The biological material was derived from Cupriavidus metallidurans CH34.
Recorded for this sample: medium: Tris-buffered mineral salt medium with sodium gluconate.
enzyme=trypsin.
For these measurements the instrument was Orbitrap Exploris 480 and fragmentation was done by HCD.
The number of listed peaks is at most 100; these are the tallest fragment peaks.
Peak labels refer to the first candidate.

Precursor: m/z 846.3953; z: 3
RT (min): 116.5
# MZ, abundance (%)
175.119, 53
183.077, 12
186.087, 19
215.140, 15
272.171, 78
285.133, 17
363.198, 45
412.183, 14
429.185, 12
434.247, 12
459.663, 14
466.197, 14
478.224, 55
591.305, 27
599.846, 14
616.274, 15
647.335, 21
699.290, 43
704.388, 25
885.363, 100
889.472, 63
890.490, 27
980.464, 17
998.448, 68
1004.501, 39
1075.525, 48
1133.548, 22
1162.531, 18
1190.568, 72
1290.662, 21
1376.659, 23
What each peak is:
ion	m/z
y1	175.12
internal-GQ	186.09
b2	285.13
y3	363.20
y4	478.22
y5	591.31
b8	699.29
y6	704.39
b9	885.36
y8	889.47
b10	998.45
y9	1004.50
y10	1075.53
y11	1190.57
y13	1376.66
Ranking:
1. HFGDGAGGWIYSVDADGQLLDSTR (high, 99%)
Molecular formula: C111H161N31O38 | Error: +0.9 ppm | Intensity explained: 68% | Bonds covered: 14 of 23 | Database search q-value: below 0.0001 | From protein: Phosphomannose isomerase (pmi, Q1LFN4) | Organism: Cupriavidus metallidurans | Order taken from the database: H1-F2, G3-G8, S12-V13, G17-Q18, S22-T23